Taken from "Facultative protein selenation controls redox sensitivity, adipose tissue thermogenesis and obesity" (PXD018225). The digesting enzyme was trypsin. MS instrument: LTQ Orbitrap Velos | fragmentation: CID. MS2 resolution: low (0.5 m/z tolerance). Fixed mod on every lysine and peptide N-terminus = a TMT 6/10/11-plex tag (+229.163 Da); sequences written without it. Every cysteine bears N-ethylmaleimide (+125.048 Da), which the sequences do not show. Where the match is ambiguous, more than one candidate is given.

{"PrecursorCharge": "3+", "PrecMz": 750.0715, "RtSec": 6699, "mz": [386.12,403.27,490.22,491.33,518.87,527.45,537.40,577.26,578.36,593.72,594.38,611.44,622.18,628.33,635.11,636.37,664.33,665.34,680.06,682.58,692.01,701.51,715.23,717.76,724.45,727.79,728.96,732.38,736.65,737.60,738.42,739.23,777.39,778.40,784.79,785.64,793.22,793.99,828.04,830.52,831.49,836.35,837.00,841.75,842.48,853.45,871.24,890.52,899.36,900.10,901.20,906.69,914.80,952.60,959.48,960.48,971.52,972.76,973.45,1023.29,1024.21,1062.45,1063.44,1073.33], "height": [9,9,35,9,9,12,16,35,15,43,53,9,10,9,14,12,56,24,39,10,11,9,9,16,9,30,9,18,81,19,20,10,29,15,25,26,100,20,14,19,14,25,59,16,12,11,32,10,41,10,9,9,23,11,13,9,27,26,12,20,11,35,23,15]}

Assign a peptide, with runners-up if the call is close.
VETATVENIGDLLSSSIDR (almost certain)

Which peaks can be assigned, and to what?
| m/z | ion |
|---|---|
| 403.27 | y3 |
| 490.22 | y4 |
| 577.26 | y5 |
| 664.33 | y6 |
| 777.39 | y7 |
| 890.52 | y8 |
| 1062.45 | y10 |
| 830.52 | b6 |
| 959.48 | b7 |
| 593.72 | b9++ |
| 680.06 | b11++ |
| 736.65 | b12++ |
| 793.22 | b13++ |
| 491.33 | y4 13C |
| 578.36 | y5 13C |
| 665.34 | y6 13C |
| 778.40 | y7 13C |
| 1063.44 | y10 13C |

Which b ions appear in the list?
b6, b7, b9, b11, b12 and b13.

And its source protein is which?
Isoform 2 of Inhibitor of nuclear factor kappa-B kinase-interacting protein (Ikbip, Q9DBZ1-2), residues 203 to 221.